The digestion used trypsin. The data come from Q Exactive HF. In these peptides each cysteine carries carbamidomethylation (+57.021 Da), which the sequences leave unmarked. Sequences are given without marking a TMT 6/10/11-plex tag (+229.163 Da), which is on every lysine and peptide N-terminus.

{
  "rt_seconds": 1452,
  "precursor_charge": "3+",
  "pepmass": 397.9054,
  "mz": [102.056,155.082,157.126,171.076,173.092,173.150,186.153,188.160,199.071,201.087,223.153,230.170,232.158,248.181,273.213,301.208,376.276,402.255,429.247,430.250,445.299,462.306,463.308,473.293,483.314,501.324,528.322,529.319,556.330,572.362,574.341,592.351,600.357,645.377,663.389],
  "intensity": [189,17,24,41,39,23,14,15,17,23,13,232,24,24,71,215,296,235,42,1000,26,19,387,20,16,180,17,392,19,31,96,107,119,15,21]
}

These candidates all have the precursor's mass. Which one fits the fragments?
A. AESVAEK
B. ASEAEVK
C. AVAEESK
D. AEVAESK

Answer: D (AEVAESK).

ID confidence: 99%
Matched peaks: 102.056 immonium E | 173.092 int. AE-CO | 201.087 int. AE | 223.153 y2-H2O 2+ | 230.170 tag ion | 232.158 y2 2+ | 273.213 a1 | 301.208 b1 | 376.276 y1 | 402.255 a2 | 430.250 b2 | 445.299 y2-H2O | 463.308 y2 | 501.324 a3 | 529.319 b3 | 572.362 a4 | 574.341 y3-H2O | 592.351 y3 | 600.357 b4 | 645.377 y4-H2O | 663.389 y4